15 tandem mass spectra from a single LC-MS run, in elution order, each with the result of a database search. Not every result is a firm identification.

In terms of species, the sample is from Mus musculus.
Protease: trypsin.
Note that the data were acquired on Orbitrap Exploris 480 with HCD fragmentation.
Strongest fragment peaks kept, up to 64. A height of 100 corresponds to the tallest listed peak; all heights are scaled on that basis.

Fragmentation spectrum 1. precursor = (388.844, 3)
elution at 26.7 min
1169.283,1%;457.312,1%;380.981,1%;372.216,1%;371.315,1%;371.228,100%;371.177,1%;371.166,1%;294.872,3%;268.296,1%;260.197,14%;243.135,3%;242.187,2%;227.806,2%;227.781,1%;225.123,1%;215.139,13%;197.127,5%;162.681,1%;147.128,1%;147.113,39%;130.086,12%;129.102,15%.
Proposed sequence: no confident match
Observed mass: 1163.510 Da

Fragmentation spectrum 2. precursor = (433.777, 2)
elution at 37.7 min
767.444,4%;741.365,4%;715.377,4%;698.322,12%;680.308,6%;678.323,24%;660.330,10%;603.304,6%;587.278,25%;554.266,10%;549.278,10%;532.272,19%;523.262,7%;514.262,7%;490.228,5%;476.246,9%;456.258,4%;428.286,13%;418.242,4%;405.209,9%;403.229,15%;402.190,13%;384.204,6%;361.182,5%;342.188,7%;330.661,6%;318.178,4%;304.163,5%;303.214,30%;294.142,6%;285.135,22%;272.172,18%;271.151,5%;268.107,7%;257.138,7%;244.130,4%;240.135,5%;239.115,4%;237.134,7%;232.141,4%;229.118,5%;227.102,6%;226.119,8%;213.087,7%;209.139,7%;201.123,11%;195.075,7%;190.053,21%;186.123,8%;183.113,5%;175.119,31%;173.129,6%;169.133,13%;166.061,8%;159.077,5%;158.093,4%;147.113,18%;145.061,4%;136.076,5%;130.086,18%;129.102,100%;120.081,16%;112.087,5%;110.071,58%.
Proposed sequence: none found
Observed mass: 865.539 Da
Part of the spectrum fits: NRAPDSGAEVER (3+, m/z 434.21): y(1) at 175.119, b(2) at 271.151, y(2) at 304.163, b(3) at 342.188, y(3) at 403.229, y(4) at 532.272, b(5) at 554.266, y(6) at 660.330, b(7) at 698.322

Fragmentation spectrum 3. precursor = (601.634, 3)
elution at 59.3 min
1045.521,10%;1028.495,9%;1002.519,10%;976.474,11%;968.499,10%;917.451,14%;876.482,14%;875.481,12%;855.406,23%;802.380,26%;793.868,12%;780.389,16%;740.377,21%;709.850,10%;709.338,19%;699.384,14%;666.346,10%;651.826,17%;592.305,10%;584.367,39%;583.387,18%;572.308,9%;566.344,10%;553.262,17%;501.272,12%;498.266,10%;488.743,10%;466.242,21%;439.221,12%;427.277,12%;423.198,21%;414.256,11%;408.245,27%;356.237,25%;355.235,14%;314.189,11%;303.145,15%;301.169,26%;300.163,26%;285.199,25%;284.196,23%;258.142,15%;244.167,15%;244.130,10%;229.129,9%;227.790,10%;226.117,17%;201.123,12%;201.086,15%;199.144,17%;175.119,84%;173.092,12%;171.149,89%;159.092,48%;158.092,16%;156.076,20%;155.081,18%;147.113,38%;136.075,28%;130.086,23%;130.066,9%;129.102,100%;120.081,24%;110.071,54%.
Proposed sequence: none found
Observed mass: 1801.880 Da

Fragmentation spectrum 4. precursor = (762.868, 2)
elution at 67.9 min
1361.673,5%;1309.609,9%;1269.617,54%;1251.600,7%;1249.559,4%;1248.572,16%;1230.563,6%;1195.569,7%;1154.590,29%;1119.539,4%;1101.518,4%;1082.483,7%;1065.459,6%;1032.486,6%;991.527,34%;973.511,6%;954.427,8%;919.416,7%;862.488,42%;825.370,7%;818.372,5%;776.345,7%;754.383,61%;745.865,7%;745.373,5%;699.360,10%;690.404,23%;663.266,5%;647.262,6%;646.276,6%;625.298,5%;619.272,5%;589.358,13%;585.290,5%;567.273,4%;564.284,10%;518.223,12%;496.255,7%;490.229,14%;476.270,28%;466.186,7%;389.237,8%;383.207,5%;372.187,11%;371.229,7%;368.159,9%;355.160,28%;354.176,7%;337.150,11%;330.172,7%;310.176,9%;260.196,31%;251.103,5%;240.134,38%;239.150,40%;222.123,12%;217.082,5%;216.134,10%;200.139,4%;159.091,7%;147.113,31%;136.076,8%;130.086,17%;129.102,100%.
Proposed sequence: KSENTESIC(cam)SLEK
Match confidence: likely
Observed mass: 1523.721 Da
Labelled peaks: y(1)-H2O at 129.102, y(1)-NH3 at 130.086, y(1) at 147.113, b(2) at 216.134, y(3)-H2O at 371.229, y(3) at 389.237, y(4) at 476.270, y(5)-NH3 at 619.272, b(11)++ at 625.298, b(7) at 776.345, b(11) at 1249.559, y(11) at 1309.609
Another precursor seems to contribute: QKDYETATLSEIK (2+, m/z 763.39): y(2) at 260.196, b(3) at 372.187, y(5) at 589.358, y(6) at 690.404, y(8) at 862.488, y(9) at 991.527, y(10) at 1154.590, y(11) at 1269.617

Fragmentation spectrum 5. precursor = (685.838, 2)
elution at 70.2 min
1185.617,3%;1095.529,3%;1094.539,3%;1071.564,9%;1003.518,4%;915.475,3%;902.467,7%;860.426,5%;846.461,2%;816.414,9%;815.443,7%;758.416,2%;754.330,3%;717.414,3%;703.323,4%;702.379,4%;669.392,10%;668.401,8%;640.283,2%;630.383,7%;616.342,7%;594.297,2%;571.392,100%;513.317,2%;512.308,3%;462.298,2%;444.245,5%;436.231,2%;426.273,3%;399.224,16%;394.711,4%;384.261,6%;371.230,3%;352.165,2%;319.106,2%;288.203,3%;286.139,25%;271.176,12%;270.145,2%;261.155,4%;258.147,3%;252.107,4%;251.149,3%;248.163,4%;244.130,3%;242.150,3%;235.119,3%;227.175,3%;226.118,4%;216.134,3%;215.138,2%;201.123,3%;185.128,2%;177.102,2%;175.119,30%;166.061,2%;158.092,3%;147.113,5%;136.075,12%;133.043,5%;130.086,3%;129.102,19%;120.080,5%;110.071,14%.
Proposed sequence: GFYTSGAAPSVSAR
Match confidence: probable
Calculated mass: 1369.6626 Da
Intensity explained: 19%
Backbone bonds with an ion: 6 of 13
Observed mass: 1369.661 Da
Labelled peaks: imm(F) at 120.080, imm(Y) at 136.075, y(1)-NH3 at 158.092, y(1) at 175.119, a(2) at 177.102, internal-VSA at 258.147, y(6) at 616.342, y(8) at 758.416, y(9) at 815.443, y(10) at 902.467, y(11) at 1003.518
Another precursor seems to contribute: SKDKEDLVC(cam)SAALHNPQESPATLTK (4+, m/z 685.59): y(1) at 147.113, b(2) at 216.134, y(2) at 248.163, y(6) at 630.383, b(6) at 703.323, y(7) at 717.414, b(7) at 816.414, y(8) at 846.461, b(8) at 915.475, y(10) at 1071.564, y(11) at 1185.617

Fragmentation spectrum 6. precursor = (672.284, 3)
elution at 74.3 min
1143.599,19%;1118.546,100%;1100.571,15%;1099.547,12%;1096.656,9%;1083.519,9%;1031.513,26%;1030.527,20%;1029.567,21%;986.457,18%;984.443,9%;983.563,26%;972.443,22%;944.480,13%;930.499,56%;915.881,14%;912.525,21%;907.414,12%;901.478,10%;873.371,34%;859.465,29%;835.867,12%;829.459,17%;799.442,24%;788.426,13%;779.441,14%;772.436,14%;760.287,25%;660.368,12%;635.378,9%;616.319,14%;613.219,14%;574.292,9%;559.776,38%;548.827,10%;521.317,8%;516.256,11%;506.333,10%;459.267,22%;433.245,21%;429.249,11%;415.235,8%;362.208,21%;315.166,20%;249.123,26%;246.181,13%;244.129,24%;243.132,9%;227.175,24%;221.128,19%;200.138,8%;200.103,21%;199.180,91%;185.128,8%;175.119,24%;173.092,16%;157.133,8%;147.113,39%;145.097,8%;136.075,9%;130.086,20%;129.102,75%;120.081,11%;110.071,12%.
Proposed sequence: SPC(cam)YIDRDC(cam)DLDVAC(cam)R
Match confidence: possible
Observed mass: 2013.830 Da
Labelled peaks: imm(Y) at 136.075, y(1) at 175.119, y(13)++ at 835.867, y(14)++ at 915.881
Another precursor seems to contribute: LISSDGHEFIVK (2+, m/z 672.86): y(1) at 147.113, b(2) at 227.175, y(2) at 246.181, y(4) at 506.333, y(5) at 635.378, y(6) at 772.436, y(7) at 829.459, y(8) at 944.480, b(9) at 986.457, y(9) at 1031.513, b(10) at 1099.547, y(10) at 1118.546

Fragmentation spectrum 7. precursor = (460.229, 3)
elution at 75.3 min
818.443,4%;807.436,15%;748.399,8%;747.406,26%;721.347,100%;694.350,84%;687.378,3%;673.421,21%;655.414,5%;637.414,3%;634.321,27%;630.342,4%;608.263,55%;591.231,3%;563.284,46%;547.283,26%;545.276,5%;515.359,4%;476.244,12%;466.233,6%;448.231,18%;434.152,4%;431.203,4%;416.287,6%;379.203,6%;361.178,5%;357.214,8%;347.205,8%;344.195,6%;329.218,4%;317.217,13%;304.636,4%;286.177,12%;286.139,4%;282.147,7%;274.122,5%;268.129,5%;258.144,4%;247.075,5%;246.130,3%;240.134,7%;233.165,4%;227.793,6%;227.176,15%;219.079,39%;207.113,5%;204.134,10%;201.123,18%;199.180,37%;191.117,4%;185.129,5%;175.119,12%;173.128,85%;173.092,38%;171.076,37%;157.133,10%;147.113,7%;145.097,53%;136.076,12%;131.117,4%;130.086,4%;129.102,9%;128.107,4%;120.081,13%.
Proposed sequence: no confident match
Observed mass: 1377.665 Da
Part of the spectrum fits: ILFAEATR (2+, m/z 460.77): y(1) at 175.119, b(2) at 227.176, y(3) at 347.205, y(4) at 476.244, y(5) at 547.283, y(6) at 694.350, y(7) at 807.436

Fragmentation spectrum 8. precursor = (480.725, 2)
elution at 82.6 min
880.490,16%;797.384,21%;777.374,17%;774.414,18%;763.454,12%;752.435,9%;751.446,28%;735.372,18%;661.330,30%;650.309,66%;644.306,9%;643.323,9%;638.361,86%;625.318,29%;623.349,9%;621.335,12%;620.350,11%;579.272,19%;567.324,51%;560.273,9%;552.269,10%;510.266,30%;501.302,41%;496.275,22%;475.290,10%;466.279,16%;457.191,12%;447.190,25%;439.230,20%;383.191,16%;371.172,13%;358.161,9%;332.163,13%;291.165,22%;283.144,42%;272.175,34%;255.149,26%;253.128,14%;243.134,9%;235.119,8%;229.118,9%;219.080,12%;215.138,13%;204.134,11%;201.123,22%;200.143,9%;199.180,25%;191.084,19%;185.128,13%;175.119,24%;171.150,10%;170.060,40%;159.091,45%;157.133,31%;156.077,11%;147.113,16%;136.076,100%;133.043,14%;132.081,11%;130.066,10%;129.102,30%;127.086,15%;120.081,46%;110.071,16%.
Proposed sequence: YFAC(cam)LMR
Match confidence: likely
Observed mass: 959.435 Da
Labelled peaks: imm(F) at 120.081, imm(C(cam)) at 133.043, imm(Y) at 136.076, y(1) at 175.119, a(2) at 283.144, y(4) at 579.272, y(5) at 650.309, y(6) at 797.384
Another precursor seems to contribute: M(ox)ALDIEIATYRK (3+, m/z 480.59): y(1) at 147.113, b(2) at 219.080, b(3) at 332.163, b(4) at 447.190, y(3) at 466.279, b(5) at 560.273, y(4) at 567.324, y(5) at 638.361, y(6) at 751.446, y(7) at 880.490

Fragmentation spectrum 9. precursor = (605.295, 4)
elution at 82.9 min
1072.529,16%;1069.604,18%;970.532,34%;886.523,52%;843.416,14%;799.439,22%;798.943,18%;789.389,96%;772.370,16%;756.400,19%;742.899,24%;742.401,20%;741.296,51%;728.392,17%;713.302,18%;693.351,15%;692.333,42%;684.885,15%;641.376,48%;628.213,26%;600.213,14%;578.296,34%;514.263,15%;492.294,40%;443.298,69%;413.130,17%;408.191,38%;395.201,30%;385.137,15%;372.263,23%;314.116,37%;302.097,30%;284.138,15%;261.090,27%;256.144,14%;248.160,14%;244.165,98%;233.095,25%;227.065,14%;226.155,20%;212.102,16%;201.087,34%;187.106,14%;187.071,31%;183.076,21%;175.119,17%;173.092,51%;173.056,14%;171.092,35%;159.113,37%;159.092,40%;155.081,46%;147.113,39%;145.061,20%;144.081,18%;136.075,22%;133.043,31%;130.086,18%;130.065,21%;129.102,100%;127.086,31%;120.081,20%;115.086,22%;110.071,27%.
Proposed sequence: unknown
Observed mass: 2417.151 Da
Part of the spectrum fits: SGC(cam)EGHLPWPNGIC(cam)TK (3+, m/z 604.94): b(2) at 145.061, y(1) at 147.113, y(2) at 248.160, y(3) at 408.191, y(5) at 578.296, b(6) at 628.213, b(7) at 741.296, y(7) at 789.389, y(9) at 1072.529

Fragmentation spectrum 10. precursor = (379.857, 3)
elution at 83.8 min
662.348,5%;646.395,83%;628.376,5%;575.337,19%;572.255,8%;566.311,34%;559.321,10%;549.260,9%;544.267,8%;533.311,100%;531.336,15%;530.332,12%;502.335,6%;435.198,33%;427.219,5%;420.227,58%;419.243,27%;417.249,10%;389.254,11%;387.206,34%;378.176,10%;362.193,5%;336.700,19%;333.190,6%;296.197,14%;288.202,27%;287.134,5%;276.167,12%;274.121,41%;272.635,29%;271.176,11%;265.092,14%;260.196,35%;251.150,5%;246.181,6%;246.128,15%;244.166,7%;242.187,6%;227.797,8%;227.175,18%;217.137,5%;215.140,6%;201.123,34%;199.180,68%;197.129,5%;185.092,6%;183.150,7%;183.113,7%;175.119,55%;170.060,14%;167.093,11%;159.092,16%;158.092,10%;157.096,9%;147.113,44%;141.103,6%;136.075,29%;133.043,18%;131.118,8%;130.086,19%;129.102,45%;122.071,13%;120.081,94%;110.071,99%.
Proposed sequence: none found
Observed mass: 1136.549 Da

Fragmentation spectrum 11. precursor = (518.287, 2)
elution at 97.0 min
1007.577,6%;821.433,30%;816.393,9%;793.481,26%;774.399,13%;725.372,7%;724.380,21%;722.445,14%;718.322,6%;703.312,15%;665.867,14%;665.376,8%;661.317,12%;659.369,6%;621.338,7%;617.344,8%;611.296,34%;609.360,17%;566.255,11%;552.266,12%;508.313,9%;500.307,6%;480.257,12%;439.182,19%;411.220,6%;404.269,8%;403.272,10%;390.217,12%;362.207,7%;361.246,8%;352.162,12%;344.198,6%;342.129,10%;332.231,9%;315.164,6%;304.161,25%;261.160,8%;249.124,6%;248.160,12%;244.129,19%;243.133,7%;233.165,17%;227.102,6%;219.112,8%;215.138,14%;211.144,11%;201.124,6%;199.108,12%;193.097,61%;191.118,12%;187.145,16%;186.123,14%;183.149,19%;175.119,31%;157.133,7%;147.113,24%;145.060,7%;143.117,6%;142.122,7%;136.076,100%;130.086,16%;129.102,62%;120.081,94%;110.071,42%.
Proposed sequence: ITPLMSAFR
Match confidence: probable
Calculated mass: 1034.5583 Da
Intensity explained: 24%
Backbone bonds with an ion: 5 of 8
Observed mass: 1034.559 Da
Labelled peaks: imm(F) at 120.081, y(1) at 175.119, a(2) at 187.145, b(2) at 215.138, y(7)++ at 411.220, y(4) at 480.257, y(5) at 611.296, y(6) at 724.380, y(7) at 821.433
Another precursor seems to contribute: SGVAITFLTK (2+, m/z 518.80): b(2) at 145.060, y(1) at 147.113, b(3) at 244.129, y(2) at 248.160, b(4) at 315.164, y(3) at 361.246, y(4) at 508.313, y(5) at 609.360, y(6) at 722.445, y(7) at 793.481

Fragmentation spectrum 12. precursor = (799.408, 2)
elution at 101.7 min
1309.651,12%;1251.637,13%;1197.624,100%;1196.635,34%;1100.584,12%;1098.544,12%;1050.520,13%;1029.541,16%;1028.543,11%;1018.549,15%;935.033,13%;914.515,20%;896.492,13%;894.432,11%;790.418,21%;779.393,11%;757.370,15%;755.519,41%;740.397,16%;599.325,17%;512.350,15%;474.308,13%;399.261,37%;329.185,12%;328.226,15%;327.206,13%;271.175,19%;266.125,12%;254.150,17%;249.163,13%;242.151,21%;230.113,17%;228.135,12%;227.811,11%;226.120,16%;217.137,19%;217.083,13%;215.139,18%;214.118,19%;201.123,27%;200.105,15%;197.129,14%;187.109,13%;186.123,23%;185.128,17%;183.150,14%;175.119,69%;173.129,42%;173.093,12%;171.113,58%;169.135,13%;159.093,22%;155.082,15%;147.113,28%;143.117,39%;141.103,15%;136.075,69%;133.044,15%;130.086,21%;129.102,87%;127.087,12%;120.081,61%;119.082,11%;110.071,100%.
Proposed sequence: no peptide assigned
Observed mass: 1596.801 Da

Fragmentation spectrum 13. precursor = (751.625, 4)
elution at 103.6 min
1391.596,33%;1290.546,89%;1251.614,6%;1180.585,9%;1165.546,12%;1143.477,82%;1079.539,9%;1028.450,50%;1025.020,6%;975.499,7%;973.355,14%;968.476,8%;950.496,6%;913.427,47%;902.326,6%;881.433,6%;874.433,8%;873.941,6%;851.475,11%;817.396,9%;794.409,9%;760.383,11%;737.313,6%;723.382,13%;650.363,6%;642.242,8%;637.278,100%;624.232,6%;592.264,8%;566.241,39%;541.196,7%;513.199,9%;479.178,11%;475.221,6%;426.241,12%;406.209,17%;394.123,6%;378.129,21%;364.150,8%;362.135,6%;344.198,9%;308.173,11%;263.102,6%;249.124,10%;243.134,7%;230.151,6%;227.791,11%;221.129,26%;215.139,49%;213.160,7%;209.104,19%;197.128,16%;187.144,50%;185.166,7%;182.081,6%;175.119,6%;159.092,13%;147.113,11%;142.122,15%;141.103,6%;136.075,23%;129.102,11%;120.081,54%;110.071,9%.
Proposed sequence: YPALTKPENQDIDWTLLEGETREER
Match confidence: possible
Observed mass: 3002.471 Da
Labelled peaks: imm(Y) at 136.075, imm(W) at 159.092, y(1) at 175.119, y(13)++ at 817.396, y(14)++ at 873.941, y(19)++ at 1165.546

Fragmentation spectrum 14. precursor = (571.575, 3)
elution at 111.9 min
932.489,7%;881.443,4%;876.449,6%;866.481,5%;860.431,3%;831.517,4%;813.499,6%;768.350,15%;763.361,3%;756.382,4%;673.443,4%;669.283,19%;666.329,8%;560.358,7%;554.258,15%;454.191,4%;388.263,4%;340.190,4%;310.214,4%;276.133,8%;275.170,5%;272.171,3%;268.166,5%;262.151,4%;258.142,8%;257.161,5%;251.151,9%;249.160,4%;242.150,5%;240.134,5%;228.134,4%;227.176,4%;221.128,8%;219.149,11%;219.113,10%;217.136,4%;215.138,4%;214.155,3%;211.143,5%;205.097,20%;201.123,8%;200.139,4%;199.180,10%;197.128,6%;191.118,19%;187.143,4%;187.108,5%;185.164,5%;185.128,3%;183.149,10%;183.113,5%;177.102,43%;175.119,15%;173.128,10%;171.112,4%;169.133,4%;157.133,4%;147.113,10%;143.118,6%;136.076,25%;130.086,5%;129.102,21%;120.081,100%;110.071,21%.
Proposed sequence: unidentified
Observed mass: 1711.703 Da
Part of the spectrum fits: LHPVILASIVDSYER (3+, m/z 571.32): y(1) at 175.119, b(2) at 251.151, y(4) at 554.258, b(5) at 560.358, y(5) at 669.283, b(6) at 673.443, y(6) at 768.350, y(7) at 881.443

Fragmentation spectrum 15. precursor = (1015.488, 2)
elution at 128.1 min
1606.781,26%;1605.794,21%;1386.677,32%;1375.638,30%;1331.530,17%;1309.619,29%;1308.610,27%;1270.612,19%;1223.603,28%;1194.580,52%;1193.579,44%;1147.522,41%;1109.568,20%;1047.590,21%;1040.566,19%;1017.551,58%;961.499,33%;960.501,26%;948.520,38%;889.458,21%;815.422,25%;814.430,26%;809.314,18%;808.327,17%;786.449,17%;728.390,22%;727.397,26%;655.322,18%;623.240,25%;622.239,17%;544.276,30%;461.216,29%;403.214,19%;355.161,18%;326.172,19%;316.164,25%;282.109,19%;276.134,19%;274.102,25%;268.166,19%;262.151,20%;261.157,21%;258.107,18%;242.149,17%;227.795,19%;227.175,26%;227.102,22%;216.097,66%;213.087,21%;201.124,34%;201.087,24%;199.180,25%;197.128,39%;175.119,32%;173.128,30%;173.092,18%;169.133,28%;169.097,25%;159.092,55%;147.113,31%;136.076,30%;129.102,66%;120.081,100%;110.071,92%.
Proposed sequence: no confident match
Observed mass: 2028.961 Da